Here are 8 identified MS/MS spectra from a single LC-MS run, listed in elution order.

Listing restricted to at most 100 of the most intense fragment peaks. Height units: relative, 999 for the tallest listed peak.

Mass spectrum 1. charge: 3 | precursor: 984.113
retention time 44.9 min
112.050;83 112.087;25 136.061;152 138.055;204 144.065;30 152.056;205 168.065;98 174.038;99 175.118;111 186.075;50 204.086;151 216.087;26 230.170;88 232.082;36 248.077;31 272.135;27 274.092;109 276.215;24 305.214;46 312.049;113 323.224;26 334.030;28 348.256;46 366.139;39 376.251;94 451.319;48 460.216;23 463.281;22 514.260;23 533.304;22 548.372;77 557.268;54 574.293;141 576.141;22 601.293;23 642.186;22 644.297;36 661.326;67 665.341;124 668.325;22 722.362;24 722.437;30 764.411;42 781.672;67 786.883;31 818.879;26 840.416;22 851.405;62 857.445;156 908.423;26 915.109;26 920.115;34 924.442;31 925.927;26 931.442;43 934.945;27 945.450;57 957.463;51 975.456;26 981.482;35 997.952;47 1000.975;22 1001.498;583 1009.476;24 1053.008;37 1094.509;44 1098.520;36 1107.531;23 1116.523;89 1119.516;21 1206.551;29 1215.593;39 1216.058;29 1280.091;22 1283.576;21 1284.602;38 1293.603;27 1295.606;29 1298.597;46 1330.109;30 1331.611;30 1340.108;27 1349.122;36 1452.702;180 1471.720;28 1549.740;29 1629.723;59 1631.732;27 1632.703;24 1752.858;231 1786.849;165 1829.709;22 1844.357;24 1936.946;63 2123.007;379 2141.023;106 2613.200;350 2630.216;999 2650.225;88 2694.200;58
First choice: (+304.21)-ASSDGEGTM(+15.99)SRPAS(+79.97)VDGSPVSPSTNR picked at isotope +1
Reliability: strong, 95%
Competing matches: -
Peak labels: y1 (175.118) | y5 (574.293) | y6 (661.326) | y8 (857.445) | y10 (1001.498) | y11 (1116.523) | y12 (1215.593) | b1 (376.251) | b2 (463.281) | b4 (665.341) | b5 (722.362) | b6 (851.405) | b7 (908.423) | b8 (1009.476) | y2-NH3 (272.135) | y4-NH3 (460.216) | y5-NH3 (557.268) | y6-NH3 (644.297) | y8-NH3 (840.416) | y11-H2O (1098.520) | y15-H3PO4 (1452.702) | y20-H3PO4²⁺ (1000.975) | b14-H3PO4²⁺ (818.879) | b16-H3PO4²⁺ (925.927) | b18-H3PO4²⁺ (997.952) | a1 (348.256) | a8 (981.482) | imm. R-NH3 (112.087) | cleaved tag (305.214)

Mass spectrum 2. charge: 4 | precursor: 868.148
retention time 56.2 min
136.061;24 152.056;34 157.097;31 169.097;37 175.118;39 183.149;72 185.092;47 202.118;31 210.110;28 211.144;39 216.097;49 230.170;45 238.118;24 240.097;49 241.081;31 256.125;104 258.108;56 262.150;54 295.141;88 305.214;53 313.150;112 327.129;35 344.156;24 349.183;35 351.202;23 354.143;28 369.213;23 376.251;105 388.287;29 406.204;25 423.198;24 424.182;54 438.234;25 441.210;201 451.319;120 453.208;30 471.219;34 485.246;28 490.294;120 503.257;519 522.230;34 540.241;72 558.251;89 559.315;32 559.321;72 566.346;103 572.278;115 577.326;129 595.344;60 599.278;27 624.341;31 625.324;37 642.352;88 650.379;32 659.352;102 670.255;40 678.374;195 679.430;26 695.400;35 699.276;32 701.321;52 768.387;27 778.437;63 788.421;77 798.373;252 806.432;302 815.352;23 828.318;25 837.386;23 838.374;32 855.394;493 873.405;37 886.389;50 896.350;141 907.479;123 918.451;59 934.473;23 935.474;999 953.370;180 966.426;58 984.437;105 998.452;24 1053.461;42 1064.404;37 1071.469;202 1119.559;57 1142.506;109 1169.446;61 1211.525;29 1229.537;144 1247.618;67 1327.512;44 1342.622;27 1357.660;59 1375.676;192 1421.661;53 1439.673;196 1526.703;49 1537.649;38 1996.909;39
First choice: (+304.21)-ANSTQEPSQQPASSGASPLSASEGPES(+79.97)PGSSR
Reliability: very strong, 99%
Competing matches: -
Peak labels: y1 (175.118) | y2 (262.150) | y3 (349.183) | y4 (406.204) | y5 (503.257) | y6 (670.255) | y8 (896.350) | y9 (953.370) | y11 (1169.446) | y13 (1327.512) | y15 (1537.649) | b1 (376.251) | b2 (490.294) | b3 (577.326) | b4 (678.374) | b5 (806.432) | b6 (935.474) | b8 (1119.559) | b9 (1247.618) | b10 (1375.676) | y5-H2O (485.246) | y6-H3PO4 (572.278) | y7-H3PO4 (701.321) | y8-H3PO4 (798.373) | y9-H3PO4 (855.394) | y10-H3PO4 (984.437) | y10-H2O (1064.404) | y11-H3PO4 (1071.469) | y12-H3PO4 (1142.506) | y13-H3PO4 (1229.537) | y14-H3PO4 (1342.622) | y15-H3PO4 (1439.673) | y16-H3PO4 (1526.703) | y22-H3PO4 (1996.909) | b3-H2O (559.315) | b5-H2O (788.421) | b6-NH3 (918.451) | b10-H2O (1357.660) | a4 (650.379) | a5 (778.437) | a6 (907.479) | PS-CO internal (157.097) | PA internal (169.097) | PL-CO internal (183.149) | PS internal (185.092) | PL internal (211.144) | SQ internal (216.097) | QE-H2O internal (240.097) | QE internal (258.108) | PSQ-H2O internal (295.141) | PSQ internal (313.150) | SQQ internal (344.156) | ASPL internal (369.213) | PSQQ internal (441.210) | PASSGA internal (471.219) | cleaved tag (305.214)

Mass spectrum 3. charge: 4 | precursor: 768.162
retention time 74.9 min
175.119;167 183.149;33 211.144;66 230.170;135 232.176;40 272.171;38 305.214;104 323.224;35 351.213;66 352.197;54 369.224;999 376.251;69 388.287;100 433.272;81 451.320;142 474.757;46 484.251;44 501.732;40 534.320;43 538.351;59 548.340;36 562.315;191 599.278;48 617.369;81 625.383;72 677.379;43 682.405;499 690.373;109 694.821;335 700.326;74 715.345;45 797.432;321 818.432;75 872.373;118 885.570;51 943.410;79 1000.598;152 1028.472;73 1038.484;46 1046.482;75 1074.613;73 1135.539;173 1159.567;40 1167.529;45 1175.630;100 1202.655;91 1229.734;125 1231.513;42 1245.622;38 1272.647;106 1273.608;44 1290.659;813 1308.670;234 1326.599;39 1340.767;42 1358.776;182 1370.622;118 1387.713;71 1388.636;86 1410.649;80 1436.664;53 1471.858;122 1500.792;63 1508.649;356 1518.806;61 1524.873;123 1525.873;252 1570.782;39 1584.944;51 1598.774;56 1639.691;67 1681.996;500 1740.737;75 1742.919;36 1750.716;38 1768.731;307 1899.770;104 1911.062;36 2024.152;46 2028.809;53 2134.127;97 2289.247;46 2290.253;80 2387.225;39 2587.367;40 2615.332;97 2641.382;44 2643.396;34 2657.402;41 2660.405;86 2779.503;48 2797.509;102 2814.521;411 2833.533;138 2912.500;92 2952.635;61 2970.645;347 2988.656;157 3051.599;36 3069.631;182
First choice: (+304.21)-SRS(+79.97)TTELNDPLIEK(+304.21)N(+0.98)GSSK(+304.21)
Reliability: strong, 90%
Competing matches: -
Peak labels: y1 (451.320) | y2 (538.351) | y3 (625.383) | y4 (682.405) | y5 (797.432) | y6 (1229.734) | y7 (1358.776) | y8 (1471.858) | y9 (1584.944) | y10 (1681.996) | y12 (1911.062) | y13 (2024.152) | b3 (715.345) | b6 (1046.482) | b7 (1159.567) | b8 (1273.608) | b9 (1388.636) | b9²⁺ (694.821) | b11 (1598.774) | y7-H2O (1340.767) | b3-H3PO4 (617.369) | b6-H2O (1028.472) | b6-H3PO4²⁺ (474.757) | b8-H3PO4 (1175.630) | b9-H3PO4 (1290.659) | b9-H2O (1370.622) | b10-H3PO4 (1387.713) | b11-H3PO4 (1500.792) | b13-H3PO4 (1742.919) | b15-H3PO4 (2290.253) | a8 (1245.622) | a11 (1570.782) | precursor (3069.631) | EK(+304.21)N(+0.98) internal (677.379) | PLIEK(+304.21) internal (885.570) | PLIEK(+304.21)N(+0.98) internal (1000.598) | cleaved tag (305.214)

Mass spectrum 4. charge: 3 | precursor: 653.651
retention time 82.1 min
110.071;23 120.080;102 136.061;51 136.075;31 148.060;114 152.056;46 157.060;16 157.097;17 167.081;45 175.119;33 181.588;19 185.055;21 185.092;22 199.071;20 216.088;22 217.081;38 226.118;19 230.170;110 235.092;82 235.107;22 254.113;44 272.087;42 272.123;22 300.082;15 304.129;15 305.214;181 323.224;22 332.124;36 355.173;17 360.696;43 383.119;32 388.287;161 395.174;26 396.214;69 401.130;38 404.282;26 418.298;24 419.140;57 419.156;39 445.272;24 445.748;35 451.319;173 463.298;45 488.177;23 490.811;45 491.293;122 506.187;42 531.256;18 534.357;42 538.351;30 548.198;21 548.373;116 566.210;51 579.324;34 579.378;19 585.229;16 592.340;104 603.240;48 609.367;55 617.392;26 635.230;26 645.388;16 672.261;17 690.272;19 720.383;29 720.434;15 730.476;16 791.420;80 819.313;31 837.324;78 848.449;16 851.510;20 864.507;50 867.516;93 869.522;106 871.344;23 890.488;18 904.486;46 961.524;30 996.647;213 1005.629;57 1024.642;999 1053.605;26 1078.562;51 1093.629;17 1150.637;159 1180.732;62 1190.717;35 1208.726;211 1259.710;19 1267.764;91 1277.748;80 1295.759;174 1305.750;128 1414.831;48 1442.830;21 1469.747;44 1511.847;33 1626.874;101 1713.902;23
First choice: (+304.21)-WTK(+304.21)PSSFS(+79.97)DSE
Reliability: strong, 95%
Competing matches: -
Peak labels: y1 (148.060) | y2 (235.092) | b1 (491.293) | b2 (592.340) | b3 (1024.642) | b5 (1208.726) | b6 (1295.759) | b7 (1442.830) | y2-H2O (217.081) | y4-H3PO4 (419.140) | y5-H3PO4 (566.210) | y8-H3PO4 (837.324) | b5-H2O (1190.717) | b6-H2O (1277.748) | b8-H3PO4 (1511.847) | b9-H3PO4 (1626.874) | b10-H3PO4 (1713.902) | a1 (463.298) | a3 (996.647) | a5 (1180.732) | a6 (1267.764) | a7 (1414.831) | PS-CO internal (157.097) | PS-H2O internal (167.081) | PS internal (185.092) | SF internal (235.107) | PSS-H2O internal (254.113) | PSS internal (272.123) | TK(+304.21) internal (534.357) | K(+304.21)PS internal (617.392) | imm. F (120.080) | cleaved tag (305.214)

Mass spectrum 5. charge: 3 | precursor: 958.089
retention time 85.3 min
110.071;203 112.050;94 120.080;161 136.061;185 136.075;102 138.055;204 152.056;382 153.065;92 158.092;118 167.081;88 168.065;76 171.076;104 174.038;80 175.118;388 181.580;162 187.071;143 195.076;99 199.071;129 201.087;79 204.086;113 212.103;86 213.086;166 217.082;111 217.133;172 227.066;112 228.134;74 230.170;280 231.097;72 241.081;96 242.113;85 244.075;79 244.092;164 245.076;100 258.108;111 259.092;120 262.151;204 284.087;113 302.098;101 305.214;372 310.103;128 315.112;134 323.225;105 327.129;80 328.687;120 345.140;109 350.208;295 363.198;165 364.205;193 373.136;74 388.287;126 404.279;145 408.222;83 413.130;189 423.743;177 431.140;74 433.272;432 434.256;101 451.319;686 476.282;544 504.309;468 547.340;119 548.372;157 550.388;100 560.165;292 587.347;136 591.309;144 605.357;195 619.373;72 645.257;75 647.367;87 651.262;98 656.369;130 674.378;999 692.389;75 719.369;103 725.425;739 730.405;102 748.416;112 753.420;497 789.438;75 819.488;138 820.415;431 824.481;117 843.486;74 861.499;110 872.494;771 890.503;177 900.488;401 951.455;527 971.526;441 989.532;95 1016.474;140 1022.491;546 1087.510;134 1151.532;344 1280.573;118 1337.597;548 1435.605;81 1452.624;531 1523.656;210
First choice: (+304.21)-QATS(+79.97)PFAC(+57.02)TADGEEAMTQDLTSR picked at isotope +1
Reliability: very strong, 98%
Competing matches: -
Peak labels: y1 (175.118) | y2 (262.151) | y3 (363.198) | y4 (476.282) | y5 (591.309) | y6 (719.369) | y7 (820.415) | y8 (951.455) | y9 (1022.491) | y10 (1151.532) | y11 (1280.573) | y12 (1337.597) | y13 (1452.624) | y14 (1523.656) | b1 (433.272) | b2 (504.309) | b3 (605.357) | b6 (1016.474) | b7 (1087.510) | y1-NH3 (158.092) | y13-NH3 (1435.605) | b3-H2O (587.347) | b4-H3PO4 (674.378) | b7-H3PO4 (989.532) | ADG internal (244.092) | DGE-H2O internal (284.087) | DGE internal (302.098) | TQD-H2O internal (327.129) | TQD internal (345.140) | ADGE internal (373.136) | DGEE internal (431.140) | imm. F (120.080) | cleaved tag (305.214)

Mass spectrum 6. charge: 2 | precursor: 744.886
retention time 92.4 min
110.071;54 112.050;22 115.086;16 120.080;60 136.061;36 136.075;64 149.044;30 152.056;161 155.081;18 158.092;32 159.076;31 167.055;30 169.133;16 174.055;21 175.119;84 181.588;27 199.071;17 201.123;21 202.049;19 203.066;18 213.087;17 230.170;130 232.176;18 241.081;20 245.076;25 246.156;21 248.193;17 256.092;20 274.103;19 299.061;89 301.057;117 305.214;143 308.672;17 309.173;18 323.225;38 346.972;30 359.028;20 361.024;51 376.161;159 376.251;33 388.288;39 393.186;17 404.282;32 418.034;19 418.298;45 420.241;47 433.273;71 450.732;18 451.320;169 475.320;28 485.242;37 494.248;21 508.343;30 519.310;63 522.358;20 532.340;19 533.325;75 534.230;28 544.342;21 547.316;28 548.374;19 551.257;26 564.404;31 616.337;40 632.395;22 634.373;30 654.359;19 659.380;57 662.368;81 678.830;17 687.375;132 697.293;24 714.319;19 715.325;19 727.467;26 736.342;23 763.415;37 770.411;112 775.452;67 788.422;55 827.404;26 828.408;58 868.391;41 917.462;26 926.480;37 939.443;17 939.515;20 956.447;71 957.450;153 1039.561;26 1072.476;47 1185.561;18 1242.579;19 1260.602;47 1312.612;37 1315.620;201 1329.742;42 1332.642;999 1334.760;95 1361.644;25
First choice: (+304.21)-LDELYGTW(+31.99)R
Reliability: strong, 90%
Competing matches: -
Peak labels: y1 (175.119) | y2 (393.186) | y4 (551.257) | y5 (714.319) | y6 (827.404) | y7 (956.447) | b1 (418.298) | b2 (533.325) | b3 (662.368) | b4 (775.452) | y1-NH3 (158.092) | y2-NH3 (376.161) | y4-NH3 (534.230) | y5-NH3 (697.293) | a3 (634.373) | imm. Y (136.075) | cleaved tag (305.214)

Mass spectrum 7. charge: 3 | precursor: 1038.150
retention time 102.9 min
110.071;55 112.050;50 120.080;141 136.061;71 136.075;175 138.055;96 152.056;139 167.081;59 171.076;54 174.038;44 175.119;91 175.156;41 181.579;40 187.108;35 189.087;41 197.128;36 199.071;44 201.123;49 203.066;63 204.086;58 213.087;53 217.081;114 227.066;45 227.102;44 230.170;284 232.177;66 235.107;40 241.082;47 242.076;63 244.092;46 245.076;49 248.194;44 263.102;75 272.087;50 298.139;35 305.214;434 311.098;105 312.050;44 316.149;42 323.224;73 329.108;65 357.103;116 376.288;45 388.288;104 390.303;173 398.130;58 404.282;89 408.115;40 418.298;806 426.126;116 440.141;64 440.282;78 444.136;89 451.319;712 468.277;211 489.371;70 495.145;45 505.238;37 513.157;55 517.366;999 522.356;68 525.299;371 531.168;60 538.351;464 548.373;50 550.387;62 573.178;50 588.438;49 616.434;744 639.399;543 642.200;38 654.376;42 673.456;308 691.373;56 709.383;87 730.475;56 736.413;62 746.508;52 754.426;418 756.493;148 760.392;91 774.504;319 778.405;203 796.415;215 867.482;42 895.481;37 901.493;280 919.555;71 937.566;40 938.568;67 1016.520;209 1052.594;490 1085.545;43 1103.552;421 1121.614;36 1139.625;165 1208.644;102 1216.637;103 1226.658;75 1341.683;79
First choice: (+304.21)-LVVGTYDSSN(+0.98)GS(+79.97)DSELSDFDTSK(+304.21)
Reliability: strong, 90%
Competing matches: -
Peak labels: y1 (451.319) | y2 (538.351) | y3 (639.399) | y4 (754.426) | y5 (901.493) | y6 (1016.520) | y7 (1103.552) | y8 (1216.637) | b1 (418.298) | b2 (517.366) | b3 (616.434) | b4 (673.456) | b5 (774.504) | b6 (937.566) | b7 (1052.594) | b8 (1139.625) | b9 (1226.658) | b10 (1341.683) | y4-H2O (736.413) | y7-H2O (1085.545) | b5-H2O (756.493) | b6-H2O (919.555) | b8-H2O (1121.614) | b9-H2O (1208.644) | a1 (390.303) | a2 (489.371) | a3 (588.438) | a5 (746.508) | TS-H2O internal (171.076) | TS internal (189.087) | SE-H2O internal (199.071) | LS internal (201.123) | DS internal (203.066) | SE internal (217.081) | DF-CO internal (235.107) | DF internal (263.102) | LSD-H2O internal (298.139) | LSD internal (316.149) | imm. F (120.080) | imm. Y (136.075) | cleaved tag (305.214)

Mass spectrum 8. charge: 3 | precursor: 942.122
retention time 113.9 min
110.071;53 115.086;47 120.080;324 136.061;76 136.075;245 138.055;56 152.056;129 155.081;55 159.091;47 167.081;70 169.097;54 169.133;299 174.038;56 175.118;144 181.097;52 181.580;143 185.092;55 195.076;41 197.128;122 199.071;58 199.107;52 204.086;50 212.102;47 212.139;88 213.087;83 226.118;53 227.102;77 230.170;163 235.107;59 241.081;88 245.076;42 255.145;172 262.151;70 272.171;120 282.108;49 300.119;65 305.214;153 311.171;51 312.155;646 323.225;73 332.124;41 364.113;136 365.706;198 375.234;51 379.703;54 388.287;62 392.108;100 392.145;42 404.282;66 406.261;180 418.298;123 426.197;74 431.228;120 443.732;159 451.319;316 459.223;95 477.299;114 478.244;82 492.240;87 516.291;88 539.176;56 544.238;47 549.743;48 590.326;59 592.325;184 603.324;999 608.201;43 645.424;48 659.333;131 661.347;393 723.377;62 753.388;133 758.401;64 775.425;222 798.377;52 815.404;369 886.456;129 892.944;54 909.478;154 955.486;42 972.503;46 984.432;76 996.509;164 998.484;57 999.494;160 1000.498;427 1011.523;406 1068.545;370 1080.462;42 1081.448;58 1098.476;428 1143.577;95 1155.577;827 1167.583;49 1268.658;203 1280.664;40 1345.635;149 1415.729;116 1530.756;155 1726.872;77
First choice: (+304.21)-TC(+47.98)DSPQNPVDFISGPVPDSPFPR
Reliability: strong, 90%
Competing matches: -
Peak labels: y1 (175.118) | y2 (272.171) | y4 (516.291) | y5 (603.324) | y7 (815.404) | y9 (1011.523) | y10 (1068.545) | y11 (1155.577) | y12 (1268.658) | y13 (1415.729) | y14 (1530.756) | y16 (1726.872) | b1 (406.261) | b6 (984.432) | b7 (1098.476) | y2-NH3 (255.145) | y7-NH3 (798.377) | b7-H2O (1080.462) | b7-NH3 (1081.448) | DSP-H2O internal (282.108) | DSP internal (300.119) | NPV internal (311.171) | PVD internal (312.155) | NPVD internal (426.197) | PVDF internal (459.223) | PDSPF internal (544.238) | imm. F (120.080) | cleaved tag (305.214)

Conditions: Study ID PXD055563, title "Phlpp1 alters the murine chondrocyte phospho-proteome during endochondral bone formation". Sample from Mus musculus. Sample conditions: material: chondrocytes; extract: phosphopeptide enriched (Fe-NTA); fraction: 07. The protease here was trypsin. Data were collected on Orbitrap Fusion Lumos.